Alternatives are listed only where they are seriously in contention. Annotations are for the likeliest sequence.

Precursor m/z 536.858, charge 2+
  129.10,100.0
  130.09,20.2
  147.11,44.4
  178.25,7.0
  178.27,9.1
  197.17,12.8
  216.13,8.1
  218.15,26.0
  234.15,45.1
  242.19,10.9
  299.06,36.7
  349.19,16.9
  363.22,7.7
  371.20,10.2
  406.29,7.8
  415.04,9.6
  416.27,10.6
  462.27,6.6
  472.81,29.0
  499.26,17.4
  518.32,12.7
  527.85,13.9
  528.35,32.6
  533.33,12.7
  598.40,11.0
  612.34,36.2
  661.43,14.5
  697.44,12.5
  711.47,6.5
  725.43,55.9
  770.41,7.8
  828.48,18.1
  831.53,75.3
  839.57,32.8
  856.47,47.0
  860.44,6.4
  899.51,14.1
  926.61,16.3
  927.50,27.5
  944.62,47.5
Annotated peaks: 129.10 y1-H2O+; 130.09 y1-NH3+; 147.11 y1+; 216.13 y2-H2O+; 234.15 y2+; 242.19 b2+; 416.27 y8++; 472.81 y9++; 527.85 parent-H2O++; 528.35 parent-NH3++; 533.33 y5+; 661.43 y6+; 831.53 y8+; 839.57 b8+; 926.61 b9+; 944.62 y9+
Putative peptide: KLGLKSLVSK
Assignment confidence: 0.80
Lower-ranked matches: KLGIKSLVSK (confidence 0.15)
These differ only by I and L, which have the same mass.
Measured neutral mass: 1071.701 Da
Probable co-eluting peptide: RVDQIIMAK [z=2] - 218.15 y2+; 349.19 y3+; 371.20 b3+; 462.27 y4+; 499.26 b4+; 612.34 b5+; 725.43 b6+; 856.47 b7+

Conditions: The sample was prepared from Homo sapiens. Sample details: clinical group: acute myeloid leukemia; extract: HLA-bound peptides (immunoprecipitation). No protease was added before measurement. Precursors were fragmented using HCD.